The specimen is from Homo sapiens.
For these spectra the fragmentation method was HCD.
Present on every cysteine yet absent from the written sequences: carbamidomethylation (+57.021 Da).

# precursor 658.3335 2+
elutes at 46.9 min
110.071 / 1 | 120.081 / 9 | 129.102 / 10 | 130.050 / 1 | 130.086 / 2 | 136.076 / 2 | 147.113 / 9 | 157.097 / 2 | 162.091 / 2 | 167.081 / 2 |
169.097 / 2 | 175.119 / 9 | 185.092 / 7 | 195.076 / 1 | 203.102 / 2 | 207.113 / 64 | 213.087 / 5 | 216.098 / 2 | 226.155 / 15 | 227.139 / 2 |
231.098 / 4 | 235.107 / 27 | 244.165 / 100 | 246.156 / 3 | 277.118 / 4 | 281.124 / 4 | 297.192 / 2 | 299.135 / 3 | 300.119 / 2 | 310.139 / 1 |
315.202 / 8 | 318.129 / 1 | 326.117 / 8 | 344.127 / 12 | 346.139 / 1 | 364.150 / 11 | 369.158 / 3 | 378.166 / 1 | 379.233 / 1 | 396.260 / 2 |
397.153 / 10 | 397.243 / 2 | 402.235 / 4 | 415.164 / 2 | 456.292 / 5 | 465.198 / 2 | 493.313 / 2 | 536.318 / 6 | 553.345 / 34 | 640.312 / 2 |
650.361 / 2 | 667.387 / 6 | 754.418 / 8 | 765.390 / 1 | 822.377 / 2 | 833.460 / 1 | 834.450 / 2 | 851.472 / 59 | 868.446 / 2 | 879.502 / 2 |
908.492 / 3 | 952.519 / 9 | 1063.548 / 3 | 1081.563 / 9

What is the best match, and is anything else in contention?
{"SFETPSNPPLAR": "99%"}

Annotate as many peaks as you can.
175.119 [y1], 246.156 [y2], 456.292 [y4], 553.345 [y5], 667.387 [y6], 754.418 [y7], 851.472 [y8], 952.519 [y9], 1081.563 [y10], 235.107 [b2], 364.150 [b3], 465.198 [b4], 536.318 [y5-NH3], 650.361 [y6-NH3], 833.460 [y8-H2O], 834.450 [y8-NH3], 1063.548 [y10-H2O], 346.139 [b3-H2O], 207.113 [a2], 157.097 [internal PS-CO], 167.081 [internal PS-H2O], 185.092 [internal PS], 203.102 [internal ET-CO], 213.087 [internal ET-H2O], 231.098 [internal ET], 277.118 [internal FE], 281.124 [internal PSN-H2O], 299.135 [internal PSN], 378.166 [internal FET], 379.233 [internal PPLA], 120.081 [imm(F)]